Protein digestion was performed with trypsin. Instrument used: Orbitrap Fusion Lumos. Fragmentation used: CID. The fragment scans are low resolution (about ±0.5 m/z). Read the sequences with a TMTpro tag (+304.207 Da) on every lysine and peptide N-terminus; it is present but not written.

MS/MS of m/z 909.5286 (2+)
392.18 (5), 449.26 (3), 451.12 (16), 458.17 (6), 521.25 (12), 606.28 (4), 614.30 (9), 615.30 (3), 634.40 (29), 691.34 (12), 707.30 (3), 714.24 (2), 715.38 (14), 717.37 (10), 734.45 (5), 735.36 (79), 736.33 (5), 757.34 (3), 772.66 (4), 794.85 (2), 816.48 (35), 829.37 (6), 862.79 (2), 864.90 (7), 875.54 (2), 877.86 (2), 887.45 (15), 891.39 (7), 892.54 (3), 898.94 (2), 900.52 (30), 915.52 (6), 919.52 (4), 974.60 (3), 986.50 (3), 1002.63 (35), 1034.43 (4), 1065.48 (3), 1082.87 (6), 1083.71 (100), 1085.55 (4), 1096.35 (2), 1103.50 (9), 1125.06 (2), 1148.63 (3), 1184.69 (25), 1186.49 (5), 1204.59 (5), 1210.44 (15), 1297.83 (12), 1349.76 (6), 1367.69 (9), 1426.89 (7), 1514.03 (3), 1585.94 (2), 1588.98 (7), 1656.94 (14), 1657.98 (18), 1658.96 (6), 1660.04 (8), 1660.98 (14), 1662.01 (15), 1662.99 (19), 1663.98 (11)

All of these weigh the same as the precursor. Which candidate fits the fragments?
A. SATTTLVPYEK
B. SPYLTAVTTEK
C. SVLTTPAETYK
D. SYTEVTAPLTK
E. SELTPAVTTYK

Best fit: E

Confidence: 99%
Peaks accounted for: 392.18 b1; 449.26 y5-18^2+; 451.12 y1; 458.17 y5^2+; 521.25 b2; 606.28 a3; 614.30 y2; 615.30 y2 13C; 634.40 b3; 707.30 a4; 715.38 y3; 717.37 b4-18; 735.36 b4; 736.33 b4 13C; 816.48 y4; 875.54 a6; 900.52 prec-18^2+; 915.52 y5; 974.60 a7; 986.50 y6; 1002.63 b7; 1083.71 y7; 1085.55 b8-18; 1103.50 b8; 1184.69 y8; 1204.59 b9; 1297.83 y9; 1349.76 b10-18; 1367.69 b10; 1426.89 y10